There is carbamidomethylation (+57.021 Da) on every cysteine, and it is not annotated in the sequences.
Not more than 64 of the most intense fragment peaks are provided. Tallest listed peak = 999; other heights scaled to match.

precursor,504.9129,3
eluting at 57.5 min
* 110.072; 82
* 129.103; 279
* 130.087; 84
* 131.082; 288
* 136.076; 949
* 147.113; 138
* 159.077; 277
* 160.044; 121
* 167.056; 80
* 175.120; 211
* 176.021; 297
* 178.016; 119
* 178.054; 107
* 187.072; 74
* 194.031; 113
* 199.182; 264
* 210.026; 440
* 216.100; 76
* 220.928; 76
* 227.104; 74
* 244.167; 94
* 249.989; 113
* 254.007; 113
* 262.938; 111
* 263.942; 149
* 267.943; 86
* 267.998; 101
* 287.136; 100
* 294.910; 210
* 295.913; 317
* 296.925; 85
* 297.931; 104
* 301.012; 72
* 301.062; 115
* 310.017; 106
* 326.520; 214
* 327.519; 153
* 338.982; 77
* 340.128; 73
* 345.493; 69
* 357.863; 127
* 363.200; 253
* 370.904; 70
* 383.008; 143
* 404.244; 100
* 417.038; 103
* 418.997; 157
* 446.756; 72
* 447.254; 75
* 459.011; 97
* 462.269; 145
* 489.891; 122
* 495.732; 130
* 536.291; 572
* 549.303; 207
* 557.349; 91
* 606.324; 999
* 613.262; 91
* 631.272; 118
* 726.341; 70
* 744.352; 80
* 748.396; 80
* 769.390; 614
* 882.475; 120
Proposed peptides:
1. SAGETGQLYGSVSTR, probability 99%
Theoretical neutral mass: 1511.7216 Da
Error: -3.1 ppm
Intensity explained: 41%
Residues whose order the peaks leave open: S1-A2, E4-Q7, S13-T14
What each peak is: y6+ = 606.32, immonium Y = 136.08, y7+ = 769.39, a2+ = 131.08, b2+ = 159.08, y3+ = 363.20, y1+ = 175.12, y5+ = 549.30, y4+ = 462.27, y8+ = 882.48, b7+ = 631.27, TGQ internal = 287.14, b7-H2O+ = 613.26, b8+ = 744.35, b3+ = 216.10, b8-H2O+ = 726.34

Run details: Proteolysis was carried out with trypsin. The instrument used was Q Exactive.